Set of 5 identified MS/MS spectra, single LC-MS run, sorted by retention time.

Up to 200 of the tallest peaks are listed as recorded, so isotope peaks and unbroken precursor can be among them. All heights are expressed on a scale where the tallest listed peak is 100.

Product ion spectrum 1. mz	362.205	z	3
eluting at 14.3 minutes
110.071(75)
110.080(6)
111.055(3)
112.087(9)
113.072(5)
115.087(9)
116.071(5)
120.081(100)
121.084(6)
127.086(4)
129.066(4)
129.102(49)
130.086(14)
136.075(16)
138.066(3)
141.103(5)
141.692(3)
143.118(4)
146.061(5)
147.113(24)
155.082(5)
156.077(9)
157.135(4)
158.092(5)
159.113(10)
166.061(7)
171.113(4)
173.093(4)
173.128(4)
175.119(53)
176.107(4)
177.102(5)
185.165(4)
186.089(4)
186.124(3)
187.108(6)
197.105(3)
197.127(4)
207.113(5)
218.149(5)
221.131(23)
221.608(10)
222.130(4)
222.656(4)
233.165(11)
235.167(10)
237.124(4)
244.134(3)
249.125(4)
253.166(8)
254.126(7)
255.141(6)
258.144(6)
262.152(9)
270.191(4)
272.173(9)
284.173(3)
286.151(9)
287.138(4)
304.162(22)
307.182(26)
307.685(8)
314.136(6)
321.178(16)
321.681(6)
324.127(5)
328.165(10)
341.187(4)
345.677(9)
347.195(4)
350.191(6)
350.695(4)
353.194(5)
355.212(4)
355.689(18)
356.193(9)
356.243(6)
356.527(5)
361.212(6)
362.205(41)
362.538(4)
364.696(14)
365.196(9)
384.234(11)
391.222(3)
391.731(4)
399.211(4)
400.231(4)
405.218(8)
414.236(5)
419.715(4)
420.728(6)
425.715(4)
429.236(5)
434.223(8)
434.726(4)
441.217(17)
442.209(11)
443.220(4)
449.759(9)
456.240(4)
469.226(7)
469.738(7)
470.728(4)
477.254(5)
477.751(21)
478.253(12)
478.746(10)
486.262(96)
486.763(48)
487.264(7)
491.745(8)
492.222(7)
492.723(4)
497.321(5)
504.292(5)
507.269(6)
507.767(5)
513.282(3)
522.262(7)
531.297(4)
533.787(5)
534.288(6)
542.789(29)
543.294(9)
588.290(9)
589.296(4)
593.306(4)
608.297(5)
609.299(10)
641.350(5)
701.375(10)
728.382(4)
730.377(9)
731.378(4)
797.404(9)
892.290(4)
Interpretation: INRIFHER
ID confidence: almost certain
Assigned peaks: Imm-H at 110.07, Imm-R-NH3 at 112.09, Imm-F at 120.08, Imm-F+i at 121.08, y1-NH3 at 158.09, y1 at 175.12, int(RI) at 270.19, y2-H2O at 286.15, y2-NH3 at 287.14, y2 at 304.16, a3 at 356.24, parent³⁺ at 362.21, parent³⁺+i at 362.54, b3 at 384.23, b6²⁺ at 391.22, y6-NH3²⁺ at 420.73, y6²⁺ at 429.24, y3 at 441.22, y7-H2O²⁺ at 477.25, y7-NH3²⁺ at 477.75, y7-NH3²⁺+i at 478.25, y7²⁺ at 486.26, y7²⁺+i at 486.76, y7²⁺+2i at 487.26, b4 at 497.32, y4 at 588.29, y4+i at 589.30, y5 at 701.38

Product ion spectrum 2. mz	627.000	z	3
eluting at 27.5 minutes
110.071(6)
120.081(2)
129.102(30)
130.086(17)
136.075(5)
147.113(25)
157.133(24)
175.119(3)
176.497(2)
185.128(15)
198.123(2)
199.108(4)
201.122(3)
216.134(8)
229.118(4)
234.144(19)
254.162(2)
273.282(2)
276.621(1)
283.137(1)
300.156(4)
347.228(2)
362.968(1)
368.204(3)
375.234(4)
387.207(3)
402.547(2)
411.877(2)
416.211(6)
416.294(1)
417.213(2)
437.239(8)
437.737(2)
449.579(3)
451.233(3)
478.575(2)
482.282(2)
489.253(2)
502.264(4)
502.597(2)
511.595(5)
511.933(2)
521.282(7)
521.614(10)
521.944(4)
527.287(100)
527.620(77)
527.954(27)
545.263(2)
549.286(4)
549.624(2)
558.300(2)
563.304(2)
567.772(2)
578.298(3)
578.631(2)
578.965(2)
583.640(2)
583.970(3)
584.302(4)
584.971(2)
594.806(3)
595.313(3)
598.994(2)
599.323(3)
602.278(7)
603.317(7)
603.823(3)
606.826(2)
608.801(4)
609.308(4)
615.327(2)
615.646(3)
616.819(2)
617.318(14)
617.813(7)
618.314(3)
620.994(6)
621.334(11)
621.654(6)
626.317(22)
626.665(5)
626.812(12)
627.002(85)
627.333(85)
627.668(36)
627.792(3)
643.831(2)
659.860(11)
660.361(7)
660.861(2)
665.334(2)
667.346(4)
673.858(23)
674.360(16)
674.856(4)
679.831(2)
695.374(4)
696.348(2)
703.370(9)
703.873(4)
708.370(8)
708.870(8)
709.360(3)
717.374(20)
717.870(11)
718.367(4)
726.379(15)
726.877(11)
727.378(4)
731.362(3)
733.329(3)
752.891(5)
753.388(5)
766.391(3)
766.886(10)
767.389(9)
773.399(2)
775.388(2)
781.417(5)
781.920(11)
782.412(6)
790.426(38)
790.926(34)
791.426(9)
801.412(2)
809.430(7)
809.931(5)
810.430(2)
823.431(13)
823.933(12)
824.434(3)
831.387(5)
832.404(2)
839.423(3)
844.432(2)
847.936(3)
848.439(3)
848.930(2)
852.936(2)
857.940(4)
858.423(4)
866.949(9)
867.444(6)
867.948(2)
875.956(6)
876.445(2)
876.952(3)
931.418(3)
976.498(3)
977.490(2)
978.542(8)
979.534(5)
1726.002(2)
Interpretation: ALDPRNPHNDRFVLSK
ID confidence: almost certain
Assigned peaks: Imm-H at 110.07, Imm-F at 120.08, y1-H2O at 129.10, y1-NH3 at 130.09, y1 at 147.11, a2 at 157.13, b2 at 185.13, y2-H2O at 216.13, y2 at 234.14, b3 at 300.16, y3 at 347.23, int(PRN) at 368.20, y6²⁺ at 375.23, b8²⁺ at 451.23, y13³⁺ at 527.29, y13³⁺+i at 527.62, y13³⁺+2i at 527.95, y9-H2O²⁺ at 549.29, y9²⁺ at 558.30, y10²⁺ at 606.83, parent-H2O³⁺ at 620.99, parent-NH3³⁺ at 621.33, parent³⁺ at 627.00, parent³⁺+i at 627.33, parent³⁺+2i at 627.67, b11²⁺ at 643.83, b6 at 667.35, b13²⁺ at 766.89, b13²⁺+i at 767.39, y13-H2O²⁺ at 781.42, y13-NH3²⁺ at 781.92, y13²⁺ at 790.43, y13²⁺+i at 790.93, y13²⁺+2i at 791.43, b14²⁺ at 823.43, b14²⁺+i at 823.93, b14²⁺+2i at 824.43, y14-NH3²⁺ at 839.42, y14²⁺ at 847.94, y14²⁺+i at 848.44, b15-H2O²⁺ at 857.94, b15-NH3²⁺ at 858.42, b15²⁺ at 866.95, b15²⁺+i at 867.44, b15²⁺+2i at 867.95, y8 at 978.54

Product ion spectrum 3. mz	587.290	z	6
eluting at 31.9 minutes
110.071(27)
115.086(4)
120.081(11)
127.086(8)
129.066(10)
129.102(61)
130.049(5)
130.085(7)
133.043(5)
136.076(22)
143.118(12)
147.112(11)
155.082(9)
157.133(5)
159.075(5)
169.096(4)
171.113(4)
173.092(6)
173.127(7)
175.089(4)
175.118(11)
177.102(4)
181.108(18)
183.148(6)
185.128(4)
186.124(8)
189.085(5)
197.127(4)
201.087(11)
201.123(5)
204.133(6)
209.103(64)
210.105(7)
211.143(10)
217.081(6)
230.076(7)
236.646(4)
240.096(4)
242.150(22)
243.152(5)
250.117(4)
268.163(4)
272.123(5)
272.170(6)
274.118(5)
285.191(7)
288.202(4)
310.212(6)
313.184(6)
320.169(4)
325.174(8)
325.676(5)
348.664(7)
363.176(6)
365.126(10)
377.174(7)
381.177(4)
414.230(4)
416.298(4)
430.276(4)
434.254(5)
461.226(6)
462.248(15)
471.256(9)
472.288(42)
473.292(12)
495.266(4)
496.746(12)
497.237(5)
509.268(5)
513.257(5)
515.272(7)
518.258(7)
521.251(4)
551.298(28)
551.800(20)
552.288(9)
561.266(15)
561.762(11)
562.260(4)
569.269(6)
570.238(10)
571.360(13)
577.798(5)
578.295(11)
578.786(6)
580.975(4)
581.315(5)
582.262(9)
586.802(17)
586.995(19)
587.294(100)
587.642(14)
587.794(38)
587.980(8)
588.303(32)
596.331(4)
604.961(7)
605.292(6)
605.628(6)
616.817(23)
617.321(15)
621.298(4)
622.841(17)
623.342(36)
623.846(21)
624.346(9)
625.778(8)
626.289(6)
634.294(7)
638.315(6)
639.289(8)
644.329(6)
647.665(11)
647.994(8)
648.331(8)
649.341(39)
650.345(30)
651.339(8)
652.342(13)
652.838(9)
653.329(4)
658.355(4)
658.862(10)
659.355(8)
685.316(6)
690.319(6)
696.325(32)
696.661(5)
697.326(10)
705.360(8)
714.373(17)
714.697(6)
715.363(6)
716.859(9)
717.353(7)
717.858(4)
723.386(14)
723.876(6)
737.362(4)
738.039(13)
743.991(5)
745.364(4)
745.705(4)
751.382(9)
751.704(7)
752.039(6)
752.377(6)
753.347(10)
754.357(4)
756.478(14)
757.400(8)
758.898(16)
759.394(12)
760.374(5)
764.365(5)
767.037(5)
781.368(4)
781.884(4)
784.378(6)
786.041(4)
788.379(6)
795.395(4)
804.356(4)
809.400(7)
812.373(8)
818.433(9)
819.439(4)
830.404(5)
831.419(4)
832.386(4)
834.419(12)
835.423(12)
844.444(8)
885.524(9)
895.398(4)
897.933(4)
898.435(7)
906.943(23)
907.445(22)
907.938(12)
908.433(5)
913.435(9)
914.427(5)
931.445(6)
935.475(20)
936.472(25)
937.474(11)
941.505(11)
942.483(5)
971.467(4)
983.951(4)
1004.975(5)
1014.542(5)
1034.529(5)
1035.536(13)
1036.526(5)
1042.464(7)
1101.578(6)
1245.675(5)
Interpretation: HAPGVSKEDAEEQTVKPGPEEAMSEEGKVPLSR
ID confidence: almost certain
Assigned peaks: Imm-H at 110.07, y1 at 175.12, a2 at 181.11, b2 at 209.10, b2+i at 210.11, y4²⁺ at 236.65, int(GKV) at 285.19, int(VPL) at 310.21, b4 at 363.18, int(PGPE) at 381.18, y8-H2O²⁺ at 434.25, b9²⁺ at 461.23, b5 at 462.25, y4 at 472.29, y4+i at 473.29, b10²⁺ at 496.75, y14³⁺ at 521.25, y10²⁺ at 551.30, y10²⁺+i at 551.80, b11²⁺ at 561.27, b11²⁺+i at 561.76, b11²⁺+2i at 562.26, y5 at 571.36, parent⁶⁺ at 587.29, y17³⁺ at 604.96, y17³⁺+i at 605.29, y17³⁺+2i at 605.63, y11²⁺ at 616.82, y11²⁺+i at 617.32, b12²⁺ at 625.78, y18³⁺ at 647.67, y18³⁺+i at 647.99, y18³⁺+2i at 648.33, y12²⁺ at 652.34, y12²⁺+i at 652.84, b19³⁺ at 653.33, b7-H2O at 659.36, y20³⁺ at 714.37, y13²⁺ at 716.86, y7 at 756.48, y14²⁺ at 781.37, y8 at 885.52, y17-H2O²⁺ at 897.93, y17-NH3²⁺ at 898.44, y17²⁺ at 906.94, y17²⁺+i at 907.45, y9 at 1014.54, y10 at 1101.58
Probably mixed in: AGLAEAPLVTGQPGPGHGK [z=3] - b2 at 129.07, y1 at 147.11, y2 at 204.13, b3 at 242.15, y5 at 495.27, y6 at 552.29, y7 at 649.34, y9 at 834.42, y10 at 935.48

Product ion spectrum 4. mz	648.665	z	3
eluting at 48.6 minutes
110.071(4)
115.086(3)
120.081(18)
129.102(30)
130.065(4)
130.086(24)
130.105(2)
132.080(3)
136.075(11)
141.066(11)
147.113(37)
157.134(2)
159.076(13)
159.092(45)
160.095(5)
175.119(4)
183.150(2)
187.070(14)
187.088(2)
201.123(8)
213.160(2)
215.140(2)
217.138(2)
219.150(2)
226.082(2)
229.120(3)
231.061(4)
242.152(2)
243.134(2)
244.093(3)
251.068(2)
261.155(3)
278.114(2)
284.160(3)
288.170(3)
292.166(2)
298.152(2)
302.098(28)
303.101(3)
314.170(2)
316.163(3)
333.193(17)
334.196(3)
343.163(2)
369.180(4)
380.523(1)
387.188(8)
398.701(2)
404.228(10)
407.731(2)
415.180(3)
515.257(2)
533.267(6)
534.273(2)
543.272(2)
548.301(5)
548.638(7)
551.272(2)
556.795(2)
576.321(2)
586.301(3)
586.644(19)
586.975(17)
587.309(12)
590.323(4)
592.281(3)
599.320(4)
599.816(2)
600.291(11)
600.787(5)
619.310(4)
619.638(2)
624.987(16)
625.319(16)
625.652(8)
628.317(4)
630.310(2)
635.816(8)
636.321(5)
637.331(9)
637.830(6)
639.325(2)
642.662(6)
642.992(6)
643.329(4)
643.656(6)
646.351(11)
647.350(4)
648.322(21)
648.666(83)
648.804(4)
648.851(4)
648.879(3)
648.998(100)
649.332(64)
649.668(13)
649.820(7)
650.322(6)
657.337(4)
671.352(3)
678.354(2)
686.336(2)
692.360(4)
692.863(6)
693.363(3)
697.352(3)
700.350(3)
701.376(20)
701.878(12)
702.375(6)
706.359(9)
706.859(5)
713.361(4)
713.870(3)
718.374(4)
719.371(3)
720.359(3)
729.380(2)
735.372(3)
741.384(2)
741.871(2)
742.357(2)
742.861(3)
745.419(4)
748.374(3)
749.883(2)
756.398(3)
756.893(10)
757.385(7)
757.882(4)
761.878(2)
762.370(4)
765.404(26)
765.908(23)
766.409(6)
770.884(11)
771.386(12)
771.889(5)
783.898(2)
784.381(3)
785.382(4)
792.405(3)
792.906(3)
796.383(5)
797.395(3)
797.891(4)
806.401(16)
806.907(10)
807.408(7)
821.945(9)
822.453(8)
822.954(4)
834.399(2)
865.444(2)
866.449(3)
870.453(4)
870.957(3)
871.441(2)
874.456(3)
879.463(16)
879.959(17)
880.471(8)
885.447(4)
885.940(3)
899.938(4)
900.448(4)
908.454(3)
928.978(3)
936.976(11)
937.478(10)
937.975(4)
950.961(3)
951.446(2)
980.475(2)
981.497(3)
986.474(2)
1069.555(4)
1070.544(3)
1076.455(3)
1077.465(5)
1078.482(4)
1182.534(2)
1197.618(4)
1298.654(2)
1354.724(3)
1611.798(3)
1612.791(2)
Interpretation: ADDIQKRENEVLEAWK
ID confidence: almost certain
Assigned peaks: y1-H2O at 129.10, y1-NH3 at 130.09, y1-H2O+i at 130.11, y1 at 147.11, a2 at 159.08, Imm-W at 159.09, Imm-W+i at 160.10, b2 at 187.07, int(DI-CO) at 201.12, int(VL) at 213.16, int(LE-CO) at 215.14, int(EN-H2O) at 226.08, int(DI) at 229.12, int(DD) at 231.06, int(LE) at 243.13, int(EN) at 244.09, b3 at 302.10, b3+i at 303.10, int(LEA) at 314.17, y2-NH3 at 316.16, y2 at 333.19, y2+i at 334.20, int(NEV) at 343.16, a4 at 387.19, y3 at 404.23, b4 at 415.18, y4-H2O at 515.26, y4 at 533.27, y4+i at 534.27, y13³⁺ at 548.30, y13³⁺+i at 548.64, y14³⁺ at 586.64, y14³⁺+i at 586.98, y14³⁺+2i at 587.31, b10²⁺ at 600.29, b10²⁺+i at 600.79, y15³⁺ at 624.99, y15³⁺+i at 625.32, y15³⁺+2i at 625.65, y10-H2O²⁺ at 628.32, y10²⁺ at 637.33, y10²⁺+i at 637.83, parent-H2O³⁺ at 642.66, parent-H2O³⁺+i at 642.99, parent-H2O³⁺+2i at 643.33, y5 at 646.35, y5+i at 647.35, parent³⁺ at 648.67, y11-H2O²⁺ at 692.36, y11-NH3²⁺ at 692.86, y11-NH3²⁺+i at 693.36, b12-H2O²⁺ at 697.35, y11²⁺ at 701.38, y11²⁺+i at 701.88, y11²⁺+2i at 702.38, b12²⁺ at 706.36, b12²⁺+i at 706.86, y6 at 745.42, y12-H2O²⁺ at 756.40, y12-NH3²⁺ at 756.89, b13-H2O²⁺ at 761.88, b13-NH3²⁺ at 762.37, y12²⁺ at 765.40, y12²⁺+i at 765.91, y12²⁺+2i at 766.41, b13²⁺ at 770.88, b13²⁺+i at 771.39, b13²⁺+2i at 771.89, b14-NH3²⁺ at 797.89, b14²⁺ at 806.40, b14²⁺+i at 806.91, b14²⁺+2i at 807.41, y13²⁺ at 821.95, y13²⁺+i at 822.45, y13²⁺+2i at 822.95, y14-H2O²⁺ at 870.45, y14-H2O²⁺+i at 870.96, y7 at 874.46, y14²⁺ at 879.46, y14²⁺+i at 879.96, y15²⁺ at 936.98, y15²⁺+i at 937.48, y15²⁺+2i at 937.98, b10-NH3 at 1182.53, b11 at 1298.65, b14 at 1611.80, b14+i at 1612.79

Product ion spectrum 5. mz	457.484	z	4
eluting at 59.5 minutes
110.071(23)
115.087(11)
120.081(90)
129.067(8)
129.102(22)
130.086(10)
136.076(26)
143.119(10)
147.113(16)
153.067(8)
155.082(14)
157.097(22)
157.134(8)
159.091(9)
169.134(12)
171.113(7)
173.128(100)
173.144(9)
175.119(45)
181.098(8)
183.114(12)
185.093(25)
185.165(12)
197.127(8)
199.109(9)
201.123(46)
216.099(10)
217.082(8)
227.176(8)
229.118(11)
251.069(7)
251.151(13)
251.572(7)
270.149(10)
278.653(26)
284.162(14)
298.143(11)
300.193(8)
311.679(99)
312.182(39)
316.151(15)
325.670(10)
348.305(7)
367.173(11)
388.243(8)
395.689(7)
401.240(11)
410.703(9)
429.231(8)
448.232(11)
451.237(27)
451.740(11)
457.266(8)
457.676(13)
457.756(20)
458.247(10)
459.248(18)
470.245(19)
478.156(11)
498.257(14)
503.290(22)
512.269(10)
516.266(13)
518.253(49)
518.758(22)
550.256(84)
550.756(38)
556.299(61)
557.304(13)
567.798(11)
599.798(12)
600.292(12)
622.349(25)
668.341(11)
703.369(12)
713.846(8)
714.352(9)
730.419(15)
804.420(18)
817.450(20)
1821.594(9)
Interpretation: SIVTDLVSQM[+15.9949]DPHGRR
ID confidence: almost certain
Assigned peaks: Imm-H at 110.07, y3³⁺ at 130.09, a2 at 173.13, y1 at 175.12, b2-H2O at 183.11, b2 at 201.12, b3 at 300.19, y5²⁺ at 311.68, y5²⁺+i at 312.18, int(VTD) at 316.15, y9³⁺ at 367.17, y3 at 388.24, b4 at 401.24, int(IVTD) at 429.23, b5-H2O at 498.26, b5 at 516.27, y9²⁺ at 550.26, y9²⁺+i at 550.76, y10²⁺ at 599.80, y5 at 622.35, y12²⁺ at 713.85, y12²⁺+i at 714.35
Probably mixed in: SPVWPTFPFHR [z=3] - b2 at 185.09, b3 at 284.16, y3 at 459.25, y4 at 556.30, b6 at 668.34, y5 at 703.37, y6 at 804.42

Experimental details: Species in the dataset: Homo sapiens and Mus musculus. Mouse cerebellum lysed in 8 M urea, in-solution trypsin digestion, label-free nLC-ESI-MS/MS on Orbitrap Exploris 480; sacsin immunoprecipitation eluates from differentiated SH-SY5Y cells analysed on Q Exactive HF. Sample conditions: strain: C57BL/6; material: cerebellum; genotype: Sacs knockout; extract: whole tissue lysate (8 M urea); method: Orbitrap Exploris 480. The digestion used trypsin. Fragmentation technique: HCD.